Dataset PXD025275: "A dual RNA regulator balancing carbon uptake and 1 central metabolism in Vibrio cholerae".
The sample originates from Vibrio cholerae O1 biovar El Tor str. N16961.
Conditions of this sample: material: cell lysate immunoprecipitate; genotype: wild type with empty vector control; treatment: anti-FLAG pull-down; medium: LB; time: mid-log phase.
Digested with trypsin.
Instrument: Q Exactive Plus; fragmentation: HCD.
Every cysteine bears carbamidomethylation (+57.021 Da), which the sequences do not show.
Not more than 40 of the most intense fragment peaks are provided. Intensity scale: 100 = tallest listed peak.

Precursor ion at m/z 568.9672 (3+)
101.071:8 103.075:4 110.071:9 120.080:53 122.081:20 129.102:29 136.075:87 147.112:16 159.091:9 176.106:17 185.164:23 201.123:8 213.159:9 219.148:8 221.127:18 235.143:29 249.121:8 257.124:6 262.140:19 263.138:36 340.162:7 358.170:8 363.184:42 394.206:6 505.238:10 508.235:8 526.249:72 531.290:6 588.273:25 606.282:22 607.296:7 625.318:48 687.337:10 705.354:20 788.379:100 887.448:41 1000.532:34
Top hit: FTAGQTVLVYVYTDK
Confidence in the match: 99%
Calculated mass: 1703.8770 Da | Explained intensity: 89% | Bond coverage: 11 of 14 | Neutral mass: 1703.880 Da | Order not fixed by the main ion series: F1-T2, A3-Q5
Fragment ions: imm Q = 101.071, imm F = 120.080, y1-H2O = 129.102, imm Y = 136.075, y1 = 147.112, int(VL-CO) = 185.164, int(TV) = 201.123, int(VL) = 213.159, a2 = 221.127, int(VY-CO) = 235.143, b2 = 249.121, int(AGQ) = 257.124, y2 = 262.140, int(VY) = 263.138, int(TAGQ) = 358.170, y3 = 363.184, b5 = 505.238, y4-H2O = 508.235, y4 = 526.249, b6-H2O = 588.273, b6 = 606.282, y5 = 625.318, b7-H2O = 687.337, b7 = 705.354, y6 = 788.379, y7 = 887.448, y8 = 1000.532